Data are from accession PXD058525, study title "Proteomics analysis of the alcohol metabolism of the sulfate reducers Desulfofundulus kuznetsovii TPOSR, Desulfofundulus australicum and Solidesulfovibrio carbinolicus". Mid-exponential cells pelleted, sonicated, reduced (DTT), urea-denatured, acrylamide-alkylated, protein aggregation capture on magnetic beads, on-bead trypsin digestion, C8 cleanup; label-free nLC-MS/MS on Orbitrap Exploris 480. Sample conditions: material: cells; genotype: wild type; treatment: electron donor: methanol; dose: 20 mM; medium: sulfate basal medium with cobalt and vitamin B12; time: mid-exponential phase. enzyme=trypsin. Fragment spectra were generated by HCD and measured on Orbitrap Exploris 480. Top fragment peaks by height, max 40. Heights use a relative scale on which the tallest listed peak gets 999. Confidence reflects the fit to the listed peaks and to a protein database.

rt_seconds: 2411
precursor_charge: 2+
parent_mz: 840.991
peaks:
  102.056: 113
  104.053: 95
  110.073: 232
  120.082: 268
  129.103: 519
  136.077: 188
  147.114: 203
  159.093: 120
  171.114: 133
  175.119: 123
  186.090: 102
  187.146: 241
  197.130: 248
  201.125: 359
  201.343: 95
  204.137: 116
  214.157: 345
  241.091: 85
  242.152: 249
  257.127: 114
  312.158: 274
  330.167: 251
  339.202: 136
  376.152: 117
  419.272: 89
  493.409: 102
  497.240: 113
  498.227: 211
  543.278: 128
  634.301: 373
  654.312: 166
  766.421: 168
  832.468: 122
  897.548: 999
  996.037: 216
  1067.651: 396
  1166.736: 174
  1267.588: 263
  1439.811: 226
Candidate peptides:
  QLSADVGIPAGLIELGK	90%
Modified residues: none
Matched intensity: 58%
Cleavages seen: 6 of 16
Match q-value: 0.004
Protein match: L-threonine dehydrogenase (C3Y92_00550, A0A4P6HFU0)
Protein positions: 333-349
Measured neutral mass: 1679.967 Da
Annotation: 102.056 [Imm-E], 129.103 [y1-H2O], 147.114 [y1], 171.114 [internal-GI], 201.125 [internal-LS], 204.137 [y2], 214.157 [a2], 242.152 [b2], 312.158 [b3-NH3], 497.240 [b5-H2O], 498.227 [b5-NH3], 654.312 [b7-NH3], 766.421 [b8-H2O], 832.468 [precursor-NH3++], 897.548 [y9], 1067.651 [y11], 1166.736 [y12], 1439.811 [y15]